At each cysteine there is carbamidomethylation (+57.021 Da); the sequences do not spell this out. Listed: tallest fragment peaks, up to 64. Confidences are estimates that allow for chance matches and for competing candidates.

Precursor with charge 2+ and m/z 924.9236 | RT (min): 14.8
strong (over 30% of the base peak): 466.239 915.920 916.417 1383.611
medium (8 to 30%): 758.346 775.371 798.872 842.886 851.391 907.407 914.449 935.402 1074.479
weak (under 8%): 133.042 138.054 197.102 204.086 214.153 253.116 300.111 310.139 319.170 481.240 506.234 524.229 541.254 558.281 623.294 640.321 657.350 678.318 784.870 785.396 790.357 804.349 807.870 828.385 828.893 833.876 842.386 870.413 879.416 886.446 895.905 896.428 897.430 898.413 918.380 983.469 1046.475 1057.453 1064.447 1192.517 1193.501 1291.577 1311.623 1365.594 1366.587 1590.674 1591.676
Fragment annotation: 133.042: C(cam) immonium; 214.153: a2; 253.116: y2; 310.139: int(PPD); 466.239: y4; 541.254: b4-NH3; 558.281: b4; 640.321: b5-NH3; 657.350: b5; 678.318: y6; 758.346: y7-NH3; 775.371: y7; 790.357: b13-NH3++; 798.872: b13++; 804.349: y13++; 833.876: b14-NH3++; 842.386: b14++; 842.886: b14++ isotope; 896.428: b7-H2O; 897.430: b7-NH3; 914.449: b7; 915.920: prec-H2O++; 916.417: prec-NH3++; 918.380: y8-NH3; 935.402: y8; 1057.453: b8-NH3; 1064.447: y9; 1074.479: b8; 1192.517: y10; 1291.577: y11; 1365.594: b11-H2O; 1366.587: b11-NH3; 1383.611: b11; 1590.674: y13-NH3; 1591.676: y13-NH3 isotope
Hits:
1) QLCRVQECPPDGRSF 99%
Modified residues: only the fixed ones
Precursor mass error: -4.3 ppm
Intensity explained: 83%
Backbone bonds with an ion: 10 of 14
From protein: ADAMTS-like protein 2 (Adamtsl2, Q7TSK7)
Location: 98-112
Taxon: Mus musculus

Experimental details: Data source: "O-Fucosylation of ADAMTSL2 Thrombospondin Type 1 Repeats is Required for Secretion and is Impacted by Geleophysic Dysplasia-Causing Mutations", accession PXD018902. Source species: Mus musculus. Sample details: strain: HEK293T (expression host); material: purified recombinant ADAMTSL2-Myc-6xHis protein. The proteins underwent chymotrypsin digestion. MS2 spectra: HCD, acquired on Q Exactive.